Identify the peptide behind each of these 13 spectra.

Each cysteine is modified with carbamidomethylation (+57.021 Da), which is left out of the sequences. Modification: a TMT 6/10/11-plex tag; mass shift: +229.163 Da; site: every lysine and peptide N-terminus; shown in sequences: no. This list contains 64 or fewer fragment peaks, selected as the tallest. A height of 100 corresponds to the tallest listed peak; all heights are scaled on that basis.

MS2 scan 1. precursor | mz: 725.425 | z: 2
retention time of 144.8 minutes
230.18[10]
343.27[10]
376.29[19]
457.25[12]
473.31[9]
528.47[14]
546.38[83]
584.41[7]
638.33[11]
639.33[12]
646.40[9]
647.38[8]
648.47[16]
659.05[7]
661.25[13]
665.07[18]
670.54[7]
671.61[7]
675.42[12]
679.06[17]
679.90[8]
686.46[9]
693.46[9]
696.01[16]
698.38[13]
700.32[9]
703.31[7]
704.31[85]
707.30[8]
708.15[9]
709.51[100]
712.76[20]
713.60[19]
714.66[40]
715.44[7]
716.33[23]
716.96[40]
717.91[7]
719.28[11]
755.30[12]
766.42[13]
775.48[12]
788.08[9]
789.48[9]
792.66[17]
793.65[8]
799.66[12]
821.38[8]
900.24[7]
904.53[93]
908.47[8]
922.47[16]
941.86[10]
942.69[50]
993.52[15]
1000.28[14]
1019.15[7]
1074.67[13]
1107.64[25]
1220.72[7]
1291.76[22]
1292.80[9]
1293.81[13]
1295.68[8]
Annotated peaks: [(376.29, "y_1 +K"), (546.38, "y_3 +GL"), (775.48, "y_5 +ND"), (922.47, "y_6 +F"), (993.52, "y_7 +A"), (1107.64, "y_8 +N"), (343.27, "b_1 +I"), (457.25, "b_2 +N"), (675.42, "b_4 +AF"), (789.48, "b_5 +N"), (904.53, "b_6 +D"), (1074.67, "b_8 +GL"), (528.47, "b_3 or y_3-H2O"), (716.33, "precursor-H2O 2+")]
Putative peptide: INAFNDGLK (prob. 0.99)
Molecular formula: C60[13C]8H110N14[15N]2O18 | Explained intensity: 31% | Backbone bonds with an ion: 7 of 8 | Precursor neutral mass: 1448.835 Da

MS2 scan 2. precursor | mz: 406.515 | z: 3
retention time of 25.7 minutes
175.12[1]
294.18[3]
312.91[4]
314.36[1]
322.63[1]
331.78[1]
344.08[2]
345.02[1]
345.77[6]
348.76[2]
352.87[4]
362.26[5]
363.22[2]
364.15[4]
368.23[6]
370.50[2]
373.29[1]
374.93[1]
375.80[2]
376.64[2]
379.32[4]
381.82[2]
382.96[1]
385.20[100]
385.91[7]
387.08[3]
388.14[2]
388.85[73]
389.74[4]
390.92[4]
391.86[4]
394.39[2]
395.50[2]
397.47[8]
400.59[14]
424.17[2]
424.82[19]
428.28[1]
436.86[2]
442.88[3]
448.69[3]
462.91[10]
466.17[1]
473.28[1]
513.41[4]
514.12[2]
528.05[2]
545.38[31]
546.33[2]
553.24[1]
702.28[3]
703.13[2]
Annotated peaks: [(294.18, "y_2 +CD"), (528.05, "y_4 +PH"), (397.47, "y_6 2+ +EH"), (424.17, "b_2 +GH"), (345.77, "b_4 2+ +EH"), (394.39, "b_5 2+ +P"), (462.91, "b_6 2+ +H"), (388.85, "y_6-H2O 2+"), (385.20, "b_5-H2O 2+"), (400.59, "precursor-H2O 3+")]
Putative peptide: GHEHPHCD (prob. 0.95)
Molecular formula: C47[13C]4H73N16[15N]O16S | Explained intensity: 60% | Backbone bonds with an ion: 4 of 7 | Precursor neutral mass: 1216.523 Da

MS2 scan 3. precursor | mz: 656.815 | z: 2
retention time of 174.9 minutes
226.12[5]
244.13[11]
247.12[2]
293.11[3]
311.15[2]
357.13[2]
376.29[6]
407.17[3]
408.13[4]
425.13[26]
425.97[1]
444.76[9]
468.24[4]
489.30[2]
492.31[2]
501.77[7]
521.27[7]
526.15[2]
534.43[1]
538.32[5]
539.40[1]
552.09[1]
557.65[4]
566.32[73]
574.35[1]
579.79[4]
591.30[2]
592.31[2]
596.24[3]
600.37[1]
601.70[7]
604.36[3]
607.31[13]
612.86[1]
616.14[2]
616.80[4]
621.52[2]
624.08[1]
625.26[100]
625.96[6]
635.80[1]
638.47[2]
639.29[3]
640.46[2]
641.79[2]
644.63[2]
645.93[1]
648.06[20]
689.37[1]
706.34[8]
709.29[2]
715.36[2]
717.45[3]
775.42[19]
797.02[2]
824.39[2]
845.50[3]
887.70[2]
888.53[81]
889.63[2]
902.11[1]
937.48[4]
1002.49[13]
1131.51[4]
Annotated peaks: [(311.15, "y_2 +EY"), (425.13, "y_3 +N"), (538.32, "y_4 +I"), (706.34, "y_6 +PA"), (607.31, "b_3 +DFD"), (775.42, "b_5 +PA"), (888.53, "b_6 +I"), (1002.49, "b_7 +N"), (1131.51, "b_8 +E"), (293.11, "y_2-H2O"), (407.17, "y_3-H2O"), (408.13, "y_3-NH3"), (521.27, "y_4-NH3"), (592.31, "y_5-NH3"), (648.06, "precursor-H2O 2+"), (425.97, "y_3 13C"), (539.40, "y_4 13C"), (889.63, "b_6 13C")]
Putative peptide: DFDPAINEY (prob. 0.99)
Molecular formula: C57[13C]4H86N11[15N]O20 | Explained intensity: 41% | Backbone bonds with an ion: 5 of 8 | Precursor neutral mass: 1311.615 Da

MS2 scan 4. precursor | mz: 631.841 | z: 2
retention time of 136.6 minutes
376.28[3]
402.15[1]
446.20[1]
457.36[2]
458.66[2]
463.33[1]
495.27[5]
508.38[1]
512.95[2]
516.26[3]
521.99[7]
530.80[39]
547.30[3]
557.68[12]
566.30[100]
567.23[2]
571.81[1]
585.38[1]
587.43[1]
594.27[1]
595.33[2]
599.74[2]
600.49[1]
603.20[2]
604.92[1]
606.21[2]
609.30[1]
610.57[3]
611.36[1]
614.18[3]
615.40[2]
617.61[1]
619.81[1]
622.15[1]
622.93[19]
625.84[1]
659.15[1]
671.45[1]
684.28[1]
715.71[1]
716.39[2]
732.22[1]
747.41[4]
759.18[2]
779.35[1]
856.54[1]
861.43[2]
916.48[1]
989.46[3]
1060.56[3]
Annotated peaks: [(516.26, "y_5"), (547.30, "b_3 +DTT"), (747.41, "b_5 +SL"), (861.43, "b_6 +N"), (989.46, "b_7 +Q"), (1060.56, "b_8 +A"), (606.21, "a_4"), (622.93, "precursor-H2O 2+")]
Putative peptide: DTTSLNQAAL (prob. 0.90)
Molecular formula: C50[13C]4H92N13[15N]O20 | Explained intensity: 15% | Backbone bonds with an ion: 5 of 9 | Precursor neutral mass: 1261.667 Da

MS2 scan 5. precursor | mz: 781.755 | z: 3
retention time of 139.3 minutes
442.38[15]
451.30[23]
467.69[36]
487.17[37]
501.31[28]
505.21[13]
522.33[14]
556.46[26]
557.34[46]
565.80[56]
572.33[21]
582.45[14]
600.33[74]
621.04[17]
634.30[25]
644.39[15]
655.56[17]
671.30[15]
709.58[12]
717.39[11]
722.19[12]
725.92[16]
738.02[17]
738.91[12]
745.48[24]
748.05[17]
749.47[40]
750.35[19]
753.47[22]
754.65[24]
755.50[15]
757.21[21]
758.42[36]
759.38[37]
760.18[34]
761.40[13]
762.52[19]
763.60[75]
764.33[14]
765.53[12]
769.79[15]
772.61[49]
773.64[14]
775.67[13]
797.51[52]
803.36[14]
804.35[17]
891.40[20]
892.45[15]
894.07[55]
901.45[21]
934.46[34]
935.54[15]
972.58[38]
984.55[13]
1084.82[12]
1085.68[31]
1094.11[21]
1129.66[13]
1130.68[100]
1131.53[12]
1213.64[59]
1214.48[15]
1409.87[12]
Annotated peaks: [(505.21, "y_2 +EK"), (634.30, "y_3 +E"), (797.51, "y_4 +Y"), (934.46, "y_5 +H"), (1130.68, "y_7 +PV"), (565.80, "y_7 2+"), (722.19, "y_10 2+ +ALQ"), (894.07, "y_13 2+ +SQE"), (442.38, "b_2 +VL"), (557.34, "b_3 +N(+0.98)"), (644.39, "b_4 +S"), (772.61, "b_5 +Q"), (901.45, "b_6 +E"), (972.58, "b_7 +A"), (1085.68, "b_8 +L"), (1213.64, "b_9 +Q"), (1409.87, "b_11 +PV"), (984.55, "b_15 2+"), (773.64, "b_5 13C"), (935.54, "y_5 13C"), (1131.53, "y_7 13C"), (1214.48, "b_9 13C")]
Putative peptide: VLN(+0.98)SQEALQPVHYEEK (prob. 0.98)
Molecular formula: C99[13C]8H169N23[15N]2O33 | Explained intensity: 42% | Backbone bonds with an ion: 13 of 15 | Precursor neutral mass: 2342.243 Da

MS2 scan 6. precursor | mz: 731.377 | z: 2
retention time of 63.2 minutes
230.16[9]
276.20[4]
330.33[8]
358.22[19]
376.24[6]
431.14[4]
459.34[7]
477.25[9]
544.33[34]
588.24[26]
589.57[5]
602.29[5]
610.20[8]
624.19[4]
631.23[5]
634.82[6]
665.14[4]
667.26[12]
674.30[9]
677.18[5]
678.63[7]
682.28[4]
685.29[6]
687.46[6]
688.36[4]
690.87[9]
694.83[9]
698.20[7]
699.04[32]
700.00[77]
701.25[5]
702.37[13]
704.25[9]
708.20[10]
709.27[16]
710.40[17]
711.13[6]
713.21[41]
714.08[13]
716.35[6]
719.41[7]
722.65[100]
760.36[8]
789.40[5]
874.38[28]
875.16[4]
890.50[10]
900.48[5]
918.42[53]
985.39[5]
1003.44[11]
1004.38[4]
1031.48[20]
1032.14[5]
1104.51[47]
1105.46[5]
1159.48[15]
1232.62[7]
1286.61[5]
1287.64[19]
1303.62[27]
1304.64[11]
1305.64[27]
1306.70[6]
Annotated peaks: [(431.14, "y_3 +QQR"), (544.33, "y_4 +L"), (760.36, "y_6 +SE"), (874.38, "y_7 +N"), (1003.44, "y_8 +E"), (1104.51, "y_9 +T"), (358.22, "b_1 +Q"), (459.34, "b_2 +T"), (588.24, "b_3 +E"), (702.37, "b_4 +N"), (789.40, "b_5 +S"), (918.42, "b_6 +E"), (1031.48, "b_7 +L"), (1159.48, "b_8 +Q"), (1287.64, "b_9 +Q"), (985.39, "y_8-H2O"), (685.29, "b_4-NH3"), (900.48, "b_6-H2O"), (330.33, "a_1"), (674.30, "a_4"), (722.65, "precursor-H2O 2+"), (1004.38, "y_8 13C"), (1105.46, "y_9 13C")]
Putative peptide: QTENSELQQR (prob. 0.99)
Molecular formula: C56[13C]4H101N18[15N]O23 | Explained intensity: 49% | Backbone bonds with an ion: 9 of 9 | Precursor neutral mass: 1460.739 Da

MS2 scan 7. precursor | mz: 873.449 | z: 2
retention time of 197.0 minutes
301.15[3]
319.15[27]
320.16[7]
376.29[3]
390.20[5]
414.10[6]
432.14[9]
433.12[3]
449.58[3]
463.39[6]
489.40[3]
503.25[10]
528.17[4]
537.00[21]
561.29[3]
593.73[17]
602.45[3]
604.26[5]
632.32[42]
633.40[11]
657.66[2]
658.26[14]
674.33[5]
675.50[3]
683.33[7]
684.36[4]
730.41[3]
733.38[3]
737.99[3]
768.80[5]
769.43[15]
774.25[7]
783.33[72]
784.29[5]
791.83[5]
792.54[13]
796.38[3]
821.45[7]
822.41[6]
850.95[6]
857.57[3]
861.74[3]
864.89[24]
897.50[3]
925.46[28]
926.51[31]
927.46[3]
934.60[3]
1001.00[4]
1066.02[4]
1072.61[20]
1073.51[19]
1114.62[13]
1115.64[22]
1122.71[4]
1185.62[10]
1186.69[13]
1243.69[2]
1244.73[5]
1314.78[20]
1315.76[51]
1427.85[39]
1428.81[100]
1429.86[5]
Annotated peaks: [(319.15, "y_2 +HY"), (432.14, "y_3 +I"), (561.29, "y_4 +E"), (674.33, "y_5 +L"), (821.45, "y_6 +F"), (1114.62, "y_9 +PPV"), (1243.69, "y_10 +E"), (730.41, "y_12 2+ +SE"), (503.25, "b_3 +GSE"), (632.32, "b_4 +E"), (925.46, "b_7 +PPV"), (1072.61, "b_8 +F"), (1185.62, "b_9 +L"), (1314.78, "b_10 +E"), (1427.85, "b_11 +I"), (783.33, "b_12 2+ +H"), (301.15, "y_2-H2O"), (604.26, "a_4"), (897.50, "a_7"), (433.12, "y_3 13C"), (633.40, "b_4 13C"), (675.50, "y_5 13C")]
Putative peptide: GSEEPPVFLEIHY (prob. 0.99)
Molecular formula: C79[13C]4H121N16[15N]O24 | Explained intensity: 42% | Backbone bonds with an ion: 9 of 12 | Precursor neutral mass: 1744.883 Da

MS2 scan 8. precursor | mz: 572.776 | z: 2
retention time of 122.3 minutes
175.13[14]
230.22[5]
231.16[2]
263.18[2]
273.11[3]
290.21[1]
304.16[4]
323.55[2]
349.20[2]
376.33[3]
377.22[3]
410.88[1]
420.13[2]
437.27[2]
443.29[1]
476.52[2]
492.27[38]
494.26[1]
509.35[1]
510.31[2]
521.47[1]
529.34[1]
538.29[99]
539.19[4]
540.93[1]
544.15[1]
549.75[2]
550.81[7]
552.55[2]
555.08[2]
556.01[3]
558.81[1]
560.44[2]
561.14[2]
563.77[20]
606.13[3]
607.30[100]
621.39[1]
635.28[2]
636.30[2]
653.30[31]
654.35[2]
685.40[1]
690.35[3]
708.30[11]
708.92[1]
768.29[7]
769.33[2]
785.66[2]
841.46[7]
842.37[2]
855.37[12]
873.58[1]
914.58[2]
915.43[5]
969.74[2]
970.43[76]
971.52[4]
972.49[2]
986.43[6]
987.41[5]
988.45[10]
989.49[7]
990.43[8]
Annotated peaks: [(175.13, "y_1 +R"), (538.29, "y_4 +TFD"), (653.30, "y_5 +D"), (768.29, "y_6 +D"), (377.22, "b_1 +F"), (492.27, "b_2 +D"), (607.30, "b_3 +D"), (708.30, "b_4 +T"), (855.37, "b_5 +F"), (970.43, "b_6 +D"), (273.11, "y_2-NH3"), (420.13, "y_3-NH3"), (635.28, "y_5-H2O"), (690.35, "b_4-H2O"), (563.77, "precursor-H2O 2+"), (539.19, "y_4 13C"), (654.35, "y_5 13C"), (769.33, "y_6 13C"), (971.52, "b_6 13C")]
Putative peptide: FDDTFDR (prob. 0.99)
Molecular formula: C48[13C]4H74N11[15N]O17 | Explained intensity: 78% | Backbone bonds with an ion: 6 of 6 | Precursor neutral mass: 1143.537 Da

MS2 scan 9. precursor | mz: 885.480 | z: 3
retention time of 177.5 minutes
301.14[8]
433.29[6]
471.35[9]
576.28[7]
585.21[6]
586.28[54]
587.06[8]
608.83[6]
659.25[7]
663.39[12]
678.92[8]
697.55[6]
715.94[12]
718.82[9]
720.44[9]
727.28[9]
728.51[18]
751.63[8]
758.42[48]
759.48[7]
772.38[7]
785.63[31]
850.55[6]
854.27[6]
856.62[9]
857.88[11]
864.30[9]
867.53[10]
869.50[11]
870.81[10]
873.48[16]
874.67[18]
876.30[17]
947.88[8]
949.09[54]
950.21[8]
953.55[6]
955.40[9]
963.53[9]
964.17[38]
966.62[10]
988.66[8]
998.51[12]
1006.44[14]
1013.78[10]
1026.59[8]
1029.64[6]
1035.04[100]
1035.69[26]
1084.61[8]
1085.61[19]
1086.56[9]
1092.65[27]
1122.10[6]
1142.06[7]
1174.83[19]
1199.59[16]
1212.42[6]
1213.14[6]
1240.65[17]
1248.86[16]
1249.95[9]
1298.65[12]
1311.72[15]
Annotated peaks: [(659.25, "y_7"), (758.42, "y_8 +V"), (873.48, "y_9 +D"), (988.66, "y_10 +D"), (1085.61, "y_11 +P"), (1199.59, "y_12 +N"), (1298.65, "y_13 +V"), (1006.44, "y_17 2+"), (1035.04, "y_18 2+ +G"), (1092.65, "y_19 2+ +N(+0.98)"), (1142.06, "y_20 2+ +V"), (301.14, "b_1 +A"), (471.35, "b_3 +AV"), (586.28, "b_4 +N(+0.98)"), (678.92, "b_9 2+"), (785.63, "b_11 2+ +VN"), (949.09, "b_14 2+ +PDD"), (998.51, "b_15 2+ +V"), (1212.42, "b_20 2+"), (1240.65, "b_21 2+ +G"), (728.51, "b_10 2+ or a_6"), (759.48, "y_8 13C"), (1086.56, "y_11 13C")]
Putative peptide: AAVN(+0.98)GLWGKVNPDDVGGEALGR (prob. 0.98)
Molecular formula: C111[13C]8H190N30[15N]2O36 | Explained intensity: 54% | Backbone bonds with an ion: 14 of 21 | Precursor neutral mass: 2653.418 Da

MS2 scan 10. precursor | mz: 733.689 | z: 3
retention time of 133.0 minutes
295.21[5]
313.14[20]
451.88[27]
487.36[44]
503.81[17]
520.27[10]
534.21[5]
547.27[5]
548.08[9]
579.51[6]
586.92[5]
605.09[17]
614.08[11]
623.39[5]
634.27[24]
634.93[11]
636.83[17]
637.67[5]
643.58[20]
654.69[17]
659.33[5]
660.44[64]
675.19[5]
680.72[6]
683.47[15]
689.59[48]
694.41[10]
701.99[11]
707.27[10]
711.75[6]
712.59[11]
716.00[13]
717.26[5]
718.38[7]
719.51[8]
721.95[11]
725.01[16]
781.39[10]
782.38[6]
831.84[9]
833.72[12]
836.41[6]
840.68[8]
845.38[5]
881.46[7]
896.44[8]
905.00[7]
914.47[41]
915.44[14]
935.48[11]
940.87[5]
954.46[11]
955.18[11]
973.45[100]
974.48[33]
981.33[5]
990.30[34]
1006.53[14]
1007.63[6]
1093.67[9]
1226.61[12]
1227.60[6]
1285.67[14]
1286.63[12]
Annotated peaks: [(520.27, "y_5"), (914.47, "y_9"), (1226.61, "y_12 +PSQ"), (659.33, "b_5"), (845.38, "b_7 +GE"), (451.88, "b_8 2+ +G"), (973.45, "b_9 +A"), (487.36, "b_9 2+"), (579.51, "b_11 2+ +PS"), (1285.67, "b_12 +Q"), (643.58, "b_12 2+"), (840.68, "b_16 2+"), (905.00, "b_17 2+ +E"), (954.46, "b_18 2+ +V"), (990.30, "b_19 2+ +A"), (915.44, "y_9 13C"), (974.48, "b_9 13C"), (1227.60, "y_12 13C"), (1286.63, "b_12 13C")]
Putative peptide: AETGAGEGAPSQPPTVEVASD (prob. 0.90)
Molecular formula: C89[13C]4H148N23[15N]O37 | Explained intensity: 43% | Backbone bonds with an ion: 10 of 20 | Precursor neutral mass: 2198.045 Da

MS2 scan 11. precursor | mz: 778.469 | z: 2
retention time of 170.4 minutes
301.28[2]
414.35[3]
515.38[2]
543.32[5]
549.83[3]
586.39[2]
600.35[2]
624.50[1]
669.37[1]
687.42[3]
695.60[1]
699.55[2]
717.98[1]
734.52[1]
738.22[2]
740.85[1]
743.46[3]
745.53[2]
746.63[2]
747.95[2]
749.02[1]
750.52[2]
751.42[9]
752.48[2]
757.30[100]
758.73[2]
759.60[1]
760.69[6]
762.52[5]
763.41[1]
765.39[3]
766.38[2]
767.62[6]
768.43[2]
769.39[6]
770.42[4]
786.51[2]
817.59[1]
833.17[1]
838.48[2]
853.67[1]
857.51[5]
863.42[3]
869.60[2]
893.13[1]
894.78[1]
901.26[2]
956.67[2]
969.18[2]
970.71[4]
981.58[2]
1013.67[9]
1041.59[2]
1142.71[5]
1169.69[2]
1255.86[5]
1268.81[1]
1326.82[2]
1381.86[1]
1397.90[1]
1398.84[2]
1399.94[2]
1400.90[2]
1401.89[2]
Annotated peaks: [(586.39, "y_6"), (699.55, "y_7 +I"), (1013.67, "y_11"), (1142.71, "y_12 +E"), (1255.86, "y_13 +L"), (301.28, "b_1 +A"), (414.35, "b_2 +L"), (543.32, "b_3 +E"), (687.42, "b_5 +GS"), (857.51, "b_7 +VA"), (970.71, "b_8 +I"), (1041.59, "b_9 +A"), (1169.69, "b_11 +GA"), (1268.81, "b_12 +V"), (1381.86, "b_13 +I")]
Putative peptide: ALEGSVAIAGAVIR (prob. 0.99)
Molecular formula: C66[13C]4H123N18[15N]O20 | Explained intensity: 20% | Backbone bonds with an ion: 10 of 13 | Precursor neutral mass: 1554.923 Da

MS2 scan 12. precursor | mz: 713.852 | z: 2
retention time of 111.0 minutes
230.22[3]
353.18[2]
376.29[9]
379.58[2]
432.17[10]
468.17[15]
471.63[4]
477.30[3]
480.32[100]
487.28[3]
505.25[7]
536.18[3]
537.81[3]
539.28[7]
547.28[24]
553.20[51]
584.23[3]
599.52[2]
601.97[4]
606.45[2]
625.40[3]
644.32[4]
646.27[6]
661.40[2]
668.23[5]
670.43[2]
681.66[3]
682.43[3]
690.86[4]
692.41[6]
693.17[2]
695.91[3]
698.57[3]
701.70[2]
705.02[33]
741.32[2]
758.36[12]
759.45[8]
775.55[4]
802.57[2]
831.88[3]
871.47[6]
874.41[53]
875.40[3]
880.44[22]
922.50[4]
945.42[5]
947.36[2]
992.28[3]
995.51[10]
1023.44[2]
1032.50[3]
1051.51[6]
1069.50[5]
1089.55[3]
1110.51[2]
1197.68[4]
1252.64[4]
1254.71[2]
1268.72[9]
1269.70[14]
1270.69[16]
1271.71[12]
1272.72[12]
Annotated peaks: [(553.20, "y_5"), (668.23, "y_6 +N(+0.98)"), (880.44, "y_8 +VI"), (995.51, "y_9 +D"), (1110.51, "y_10 +D"), (432.17, "b_2 +SD"), (547.28, "b_3 +D"), (646.27, "b_4 +V"), (874.41, "b_6 +IN(+0.98)"), (945.42, "b_7 +A"), (1032.50, "b_8 +S"), (1089.55, "b_9 +G"), (1252.64, "b_10 +Y"), (536.18, "y_5-NH3"), (741.32, "b_5-H2O"), (705.02, "precursor-H2O 2+"), (875.40, "b_6 13C")]
Putative peptide: SDDVIN(+0.98)ASGYR (prob. 0.99)
Molecular formula: C57[13C]4H96N15[15N]O23 | Explained intensity: 42% | Backbone bonds with an ion: 10 of 10 | Precursor neutral mass: 1425.689 Da

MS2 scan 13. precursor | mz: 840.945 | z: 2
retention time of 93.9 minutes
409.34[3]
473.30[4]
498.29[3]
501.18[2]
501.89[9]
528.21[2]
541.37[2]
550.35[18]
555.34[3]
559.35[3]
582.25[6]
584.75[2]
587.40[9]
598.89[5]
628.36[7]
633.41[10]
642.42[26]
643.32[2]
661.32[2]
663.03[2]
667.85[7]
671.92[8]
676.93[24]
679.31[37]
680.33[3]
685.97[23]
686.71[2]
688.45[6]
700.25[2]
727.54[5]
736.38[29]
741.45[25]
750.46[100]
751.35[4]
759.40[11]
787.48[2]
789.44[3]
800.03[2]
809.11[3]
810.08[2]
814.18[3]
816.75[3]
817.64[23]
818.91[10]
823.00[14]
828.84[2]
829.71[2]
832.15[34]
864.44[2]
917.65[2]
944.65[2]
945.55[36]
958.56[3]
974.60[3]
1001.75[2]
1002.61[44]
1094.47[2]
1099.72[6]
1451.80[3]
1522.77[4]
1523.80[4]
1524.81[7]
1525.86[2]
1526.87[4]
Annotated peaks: [(582.25, "y_5"), (679.31, "y_6 +P"), (736.38, "y_7 +G"), (864.44, "y_8 +Q"), (1094.47, "y_10 +TE"), (587.40, "b_1 +K"), (688.45, "b_2 +T"), (817.64, "b_3 +E"), (945.55, "b_4 +Q"), (1002.61, "b_5 +G"), (501.89, "b_5 2+"), (1099.72, "b_6 +P"), (550.35, "b_6 2+"), (642.42, "b_8 2+ +PS"), (685.97, "b_9 2+ +S"), (750.46, "b_10 2+ +E"), (661.32, "y_6-H2O"), (633.41, "b_8-H2O 2+"), (676.93, "b_9-H2O 2+"), (741.45, "b_10-H2O 2+"), (559.35, "a_1"), (789.44, "a_3"), (917.65, "a_4"), (974.60, "a_5"), (832.15, "precursor-H2O 2+"), (680.33, "y_6 13C")]
Putative peptide: KTEQGPPSSEY (prob. 0.99)
Molecular formula: C68[13C]8H119N15[15N]2O25 | Explained intensity: 76% | Backbone bonds with an ion: 9 of 10 | Precursor neutral mass: 1679.875 Da

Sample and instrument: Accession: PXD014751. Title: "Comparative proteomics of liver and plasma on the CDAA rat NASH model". The biological material was derived from Rattus norvegicus. Sample conditions: strain: Han Wistar (RjHan:WI); time: 12 weeks on diet; diet: CDAA and CSAA animals mixed in one TMT plex. Digestion: trypsin. Instrument: Orbitrap Fusion Lumos (fragmentation by CID). The fragment scans are low resolution (about ±0.5 m/z).